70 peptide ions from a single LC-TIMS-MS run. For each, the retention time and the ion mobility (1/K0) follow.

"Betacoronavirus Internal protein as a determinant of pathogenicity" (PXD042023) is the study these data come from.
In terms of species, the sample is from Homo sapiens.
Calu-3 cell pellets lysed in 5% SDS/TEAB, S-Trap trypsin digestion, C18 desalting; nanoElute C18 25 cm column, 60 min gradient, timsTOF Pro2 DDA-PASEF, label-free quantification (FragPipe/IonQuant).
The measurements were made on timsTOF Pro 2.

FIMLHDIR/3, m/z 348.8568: 30.8 min, 1/K0 0.744
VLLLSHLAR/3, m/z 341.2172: 29.5 min, 1/K0 0.733
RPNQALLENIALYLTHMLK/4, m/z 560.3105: 53.4 min, 1/K0 0.841
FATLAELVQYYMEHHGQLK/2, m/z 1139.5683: 50.6 min, 1/K0 1.378
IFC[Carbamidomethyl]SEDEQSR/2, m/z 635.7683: 15.4 min, 1/K0 0.904
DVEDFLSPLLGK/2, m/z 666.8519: 52.5 min, 1/K0 0.951
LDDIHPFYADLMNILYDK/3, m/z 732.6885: 54.2 min, 1/K0 0.912
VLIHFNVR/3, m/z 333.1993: 28.3 min, 1/K0 0.732
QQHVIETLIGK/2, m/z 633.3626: 26.6 min, 1/K0 0.940
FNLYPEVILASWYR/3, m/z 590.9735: 54.5 min, 1/K0 0.915
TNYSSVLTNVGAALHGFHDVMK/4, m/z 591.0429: 45.6 min, 1/K0 0.868
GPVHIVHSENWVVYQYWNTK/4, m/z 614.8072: 38.9 min, 1/K0 0.897
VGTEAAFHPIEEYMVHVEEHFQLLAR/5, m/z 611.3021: 51.1 min, 1/K0 0.924
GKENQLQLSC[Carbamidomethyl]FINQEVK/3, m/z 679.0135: 38.5 min, 1/K0 0.916
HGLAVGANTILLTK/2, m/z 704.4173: 33.6 min, 1/K0 1.010
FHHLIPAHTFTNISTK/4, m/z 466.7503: 24.6 min, 1/K0 0.808
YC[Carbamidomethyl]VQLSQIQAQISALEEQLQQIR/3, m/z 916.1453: 56.5 min, 1/K0 1.142
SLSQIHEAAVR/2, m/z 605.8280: 16.6 min, 1/K0 0.918
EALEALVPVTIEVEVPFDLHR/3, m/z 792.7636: 53.4 min, 1/K0 1.018
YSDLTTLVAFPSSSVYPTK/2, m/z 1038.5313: 47.4 min, 1/K0 1.219
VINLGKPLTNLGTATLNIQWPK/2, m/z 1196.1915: 48.4 min, 1/K0 1.394
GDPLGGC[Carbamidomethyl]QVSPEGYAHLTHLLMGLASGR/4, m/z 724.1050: 49.8 min, 1/K0 0.969
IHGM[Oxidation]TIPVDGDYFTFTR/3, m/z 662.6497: 40.3 min, 1/K0 0.882
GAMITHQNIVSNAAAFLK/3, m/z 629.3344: 40.1 min, 1/K0 0.924
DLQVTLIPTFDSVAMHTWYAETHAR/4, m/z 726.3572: 52.4 min, 1/K0 0.981
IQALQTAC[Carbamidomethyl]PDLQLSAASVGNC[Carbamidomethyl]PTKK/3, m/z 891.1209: 36.9 min, 1/K0 1.117
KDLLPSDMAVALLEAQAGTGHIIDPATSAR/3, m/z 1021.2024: 50.3 min, 1/K0 1.224
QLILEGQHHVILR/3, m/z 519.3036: 25.9 min, 1/K0 0.866
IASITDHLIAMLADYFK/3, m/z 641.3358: 57.2 min, 1/K0 0.914
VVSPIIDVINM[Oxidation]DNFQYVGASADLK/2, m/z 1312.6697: 51.2 min, 1/K0 1.360
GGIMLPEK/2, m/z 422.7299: 24.3 min, 1/K0 0.753
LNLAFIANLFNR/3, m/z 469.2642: 54.5 min, 1/K0 0.803
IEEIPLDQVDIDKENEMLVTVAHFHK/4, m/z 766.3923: 45.6 min, 1/K0 1.032
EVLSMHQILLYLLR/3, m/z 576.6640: 53.8 min, 1/K0 0.848
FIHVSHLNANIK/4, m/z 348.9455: 22.4 min, 1/K0 0.739
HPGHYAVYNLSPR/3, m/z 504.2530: 19.0 min, 1/K0 0.828
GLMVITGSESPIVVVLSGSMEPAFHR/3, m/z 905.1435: 53.7 min, 1/K0 1.163
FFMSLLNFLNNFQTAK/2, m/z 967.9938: 58.1 min, 1/K0 1.172
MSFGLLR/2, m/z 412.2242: 37.5 min, 1/K0 0.781
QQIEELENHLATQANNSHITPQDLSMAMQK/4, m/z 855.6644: 41.1 min, 1/K0 1.073
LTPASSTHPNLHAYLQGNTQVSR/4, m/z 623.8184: 27.2 min, 1/K0 0.894
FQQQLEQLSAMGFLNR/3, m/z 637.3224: 46.5 min, 1/K0 0.941
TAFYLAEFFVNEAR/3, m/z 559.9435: 52.5 min, 1/K0 0.869
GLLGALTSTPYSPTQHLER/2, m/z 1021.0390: 40.4 min, 1/K0 1.241
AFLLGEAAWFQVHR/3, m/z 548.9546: 46.1 min, 1/K0 0.866
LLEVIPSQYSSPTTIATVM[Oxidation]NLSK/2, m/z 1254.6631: 47.2 min, 1/K0 1.332
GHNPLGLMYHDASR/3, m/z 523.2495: 23.7 min, 1/K0 0.832
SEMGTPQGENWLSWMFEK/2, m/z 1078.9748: 53.0 min, 1/K0 1.215
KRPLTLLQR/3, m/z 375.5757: 15.0 min, 1/K0 0.722
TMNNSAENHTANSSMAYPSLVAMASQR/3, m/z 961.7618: 37.1 min, 1/K0 1.200
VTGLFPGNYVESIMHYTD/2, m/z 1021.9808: 52.1 min, 1/K0 1.197
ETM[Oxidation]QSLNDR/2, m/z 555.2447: 8.4 min, 1/K0 0.860
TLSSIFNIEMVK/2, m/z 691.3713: 46.8 min, 1/K0 0.998
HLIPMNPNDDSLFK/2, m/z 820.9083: 38.7 min, 1/K0 1.088
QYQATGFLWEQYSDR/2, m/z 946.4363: 42.3 min, 1/K0 1.137
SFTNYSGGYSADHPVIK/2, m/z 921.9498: 27.7 min, 1/K0 1.183
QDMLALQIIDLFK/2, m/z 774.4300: 57.2 min, 1/K0 1.047
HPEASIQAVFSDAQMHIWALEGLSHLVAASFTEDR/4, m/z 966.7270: 56.6 min, 1/K0 1.159
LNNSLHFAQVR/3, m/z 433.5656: 23.3 min, 1/K0 0.785
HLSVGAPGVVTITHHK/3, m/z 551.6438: 20.8 min, 1/K0 0.894
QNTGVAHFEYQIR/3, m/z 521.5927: 26.7 min, 1/K0 0.830
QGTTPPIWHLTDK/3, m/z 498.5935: 31.8 min, 1/K0 0.817
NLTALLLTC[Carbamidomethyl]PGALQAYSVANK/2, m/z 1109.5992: 50.0 min, 1/K0 1.268
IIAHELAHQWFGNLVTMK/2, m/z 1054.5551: 42.1 min, 1/K0 1.238
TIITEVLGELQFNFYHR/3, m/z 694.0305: 55.6 min, 1/K0 0.938
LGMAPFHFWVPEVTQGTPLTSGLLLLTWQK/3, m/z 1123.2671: 58.1 min, 1/K0 1.102
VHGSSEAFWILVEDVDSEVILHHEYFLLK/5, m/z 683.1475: 55.0 min, 1/K0 0.933
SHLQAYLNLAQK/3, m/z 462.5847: 28.6 min, 1/K0 0.753
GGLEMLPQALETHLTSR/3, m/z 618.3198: 43.4 min, 1/K0 0.847
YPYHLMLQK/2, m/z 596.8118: 27.1 min, 1/K0 0.924